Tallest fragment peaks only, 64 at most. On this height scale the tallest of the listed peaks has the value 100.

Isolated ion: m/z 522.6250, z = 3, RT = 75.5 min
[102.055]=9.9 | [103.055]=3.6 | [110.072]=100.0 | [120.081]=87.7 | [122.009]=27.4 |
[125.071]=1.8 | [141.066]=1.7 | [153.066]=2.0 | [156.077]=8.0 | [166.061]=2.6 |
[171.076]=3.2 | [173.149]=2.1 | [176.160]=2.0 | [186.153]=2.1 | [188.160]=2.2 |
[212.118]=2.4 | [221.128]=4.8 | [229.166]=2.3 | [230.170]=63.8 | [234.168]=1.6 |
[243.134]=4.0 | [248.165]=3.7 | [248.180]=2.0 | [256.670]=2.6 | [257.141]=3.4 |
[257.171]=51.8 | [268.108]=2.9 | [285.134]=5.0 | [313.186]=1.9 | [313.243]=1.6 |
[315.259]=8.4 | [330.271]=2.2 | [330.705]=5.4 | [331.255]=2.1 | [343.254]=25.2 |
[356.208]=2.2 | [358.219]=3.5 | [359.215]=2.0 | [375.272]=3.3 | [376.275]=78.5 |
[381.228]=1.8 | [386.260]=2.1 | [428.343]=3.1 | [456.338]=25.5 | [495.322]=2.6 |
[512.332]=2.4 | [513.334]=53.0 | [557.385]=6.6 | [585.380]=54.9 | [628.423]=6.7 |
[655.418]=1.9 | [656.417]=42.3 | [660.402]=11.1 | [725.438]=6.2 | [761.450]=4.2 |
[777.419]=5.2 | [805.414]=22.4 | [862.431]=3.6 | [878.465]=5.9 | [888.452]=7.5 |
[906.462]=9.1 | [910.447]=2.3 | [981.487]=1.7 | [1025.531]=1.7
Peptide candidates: {"(+229.16)-LLEAC(+45.99)TFHK(+229.16)": 0.99}
Modified residues: a TMT 6/10/11-plex tag on the N-terminus, methylthio (MMTS) blocking on C5 and a TMT 6/10/11-plex tag on K9
Calculated monoisotopic mass: 1564.8511 Da
Precursor mass error: +1.3 ppm
Matched intensity: 86%
Backbone bonds with an ion: 8 of 8
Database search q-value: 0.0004
Observed mass: 1564.853 Da
Residues the ladder does not order: none
Peak annotations:
y1	376.275
y2	513.334
y2++	257.171
y3	660.402
y3++	330.705
y4	761.450
y4++	381.228
y5	910.447
y6	981.487
b1	343.254
b2	456.338
b3	585.380
b4	656.417
b5	805.414
b6	906.462
y2-H2O	495.322
b6-H2O	888.452
a1	315.259
a2	428.343
a3	557.385
a4	628.423
a5	777.419
a6	878.465
int LE	243.134
int FH-CO	257.141
int FH	285.134
imm. E	102.055
imm. H	110.072
imm. F	120.081
whole tag	230.170

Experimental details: The sample derives from Oryctolagus cuniculus. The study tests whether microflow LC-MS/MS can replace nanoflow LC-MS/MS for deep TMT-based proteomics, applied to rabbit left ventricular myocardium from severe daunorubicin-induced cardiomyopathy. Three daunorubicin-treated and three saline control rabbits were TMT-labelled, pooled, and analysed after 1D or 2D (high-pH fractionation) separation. Conditions of this sample: strain: New Zealand White; material: left ventricular myocardium; tmt channels: daunorubicin-treated and saline control, 3 animals each. Protease for the digest: trypsin. Spectra were acquired by HCD fragmentation; the instrument was Q Exactive.